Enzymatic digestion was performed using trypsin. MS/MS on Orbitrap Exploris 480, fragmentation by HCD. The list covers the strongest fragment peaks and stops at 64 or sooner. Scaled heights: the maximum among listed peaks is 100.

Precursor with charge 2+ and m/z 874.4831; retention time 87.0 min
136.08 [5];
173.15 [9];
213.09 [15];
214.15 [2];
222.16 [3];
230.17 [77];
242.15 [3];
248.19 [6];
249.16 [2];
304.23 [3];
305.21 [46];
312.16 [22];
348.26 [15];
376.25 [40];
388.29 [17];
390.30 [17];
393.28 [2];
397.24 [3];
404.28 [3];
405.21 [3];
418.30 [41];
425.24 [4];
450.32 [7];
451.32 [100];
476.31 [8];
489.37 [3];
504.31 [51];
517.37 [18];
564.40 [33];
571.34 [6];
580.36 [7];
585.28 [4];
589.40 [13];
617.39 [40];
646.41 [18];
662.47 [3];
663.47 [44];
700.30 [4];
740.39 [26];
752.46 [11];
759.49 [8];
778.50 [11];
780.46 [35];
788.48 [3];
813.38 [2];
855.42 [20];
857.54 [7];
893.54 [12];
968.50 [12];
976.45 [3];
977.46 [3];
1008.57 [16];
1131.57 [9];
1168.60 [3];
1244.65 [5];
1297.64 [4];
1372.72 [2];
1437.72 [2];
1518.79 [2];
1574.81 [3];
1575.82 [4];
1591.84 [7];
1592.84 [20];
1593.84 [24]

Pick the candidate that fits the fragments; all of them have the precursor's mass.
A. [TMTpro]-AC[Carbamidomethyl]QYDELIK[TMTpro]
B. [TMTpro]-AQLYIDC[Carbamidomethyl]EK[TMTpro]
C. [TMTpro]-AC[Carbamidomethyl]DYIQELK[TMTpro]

B
The b and y ion matches total 5 for A, 16 for B and 5 for C.

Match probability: 0.99
Peaks accounted for:
451.32,y1
580.36,y2
740.39,y3
855.42,y4
968.50,y5
1131.57,y6
1244.65,y7
1372.72,y8
376.25,b1
504.31,b2
617.39,b3
780.46,b4
893.54,b5
1008.57,b6
1168.60,b7
1297.64,b8
348.26,a1
476.31,a2
589.40,a3
752.46,a4
214.15,int QL-CO
242.15,int QL
405.21,int QLY
136.08,imm. Y
305.21,intact tag